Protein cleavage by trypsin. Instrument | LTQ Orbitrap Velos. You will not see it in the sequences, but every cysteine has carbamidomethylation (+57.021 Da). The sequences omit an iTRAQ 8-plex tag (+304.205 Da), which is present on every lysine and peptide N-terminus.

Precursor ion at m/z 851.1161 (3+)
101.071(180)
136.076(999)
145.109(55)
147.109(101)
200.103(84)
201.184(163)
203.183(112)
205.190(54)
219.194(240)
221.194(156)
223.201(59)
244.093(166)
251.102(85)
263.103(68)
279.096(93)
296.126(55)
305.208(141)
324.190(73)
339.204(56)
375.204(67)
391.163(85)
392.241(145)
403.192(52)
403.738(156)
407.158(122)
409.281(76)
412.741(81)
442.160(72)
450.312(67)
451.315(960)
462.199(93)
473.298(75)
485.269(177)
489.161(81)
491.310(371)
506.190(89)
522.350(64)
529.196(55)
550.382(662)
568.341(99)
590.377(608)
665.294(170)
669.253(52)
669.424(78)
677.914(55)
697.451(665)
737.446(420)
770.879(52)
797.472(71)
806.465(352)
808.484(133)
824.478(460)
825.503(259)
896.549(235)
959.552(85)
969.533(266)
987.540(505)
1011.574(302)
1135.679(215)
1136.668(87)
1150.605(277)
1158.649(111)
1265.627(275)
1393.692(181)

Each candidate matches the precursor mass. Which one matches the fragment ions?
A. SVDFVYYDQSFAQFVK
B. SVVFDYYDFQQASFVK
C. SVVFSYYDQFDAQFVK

The answer is SVVFSYYDQFDAQFVK, option C.

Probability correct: 99%
Peak labels:
451.315: y1
550.382: y2
697.451: y3
825.503: y4
896.549: y5
1011.574: y6
1158.649: y7
392.241: b1
491.310: b2
590.377: b3
737.446: b4
824.478: b5
987.540: b6
1150.605: b7
1265.627: b8
1393.692: b9
808.484: y4-NH3
473.298: b2-H2O
806.465: b5-H2O
969.533: b6-H2O
200.103: internal-AQ
244.093: internal-DQ
251.102: internal-SY
263.103: internal-FD
279.096: internal-YD
442.160: internal-YYD
462.199: internal-QFDA
101.071: imm. Q
136.076: imm. Y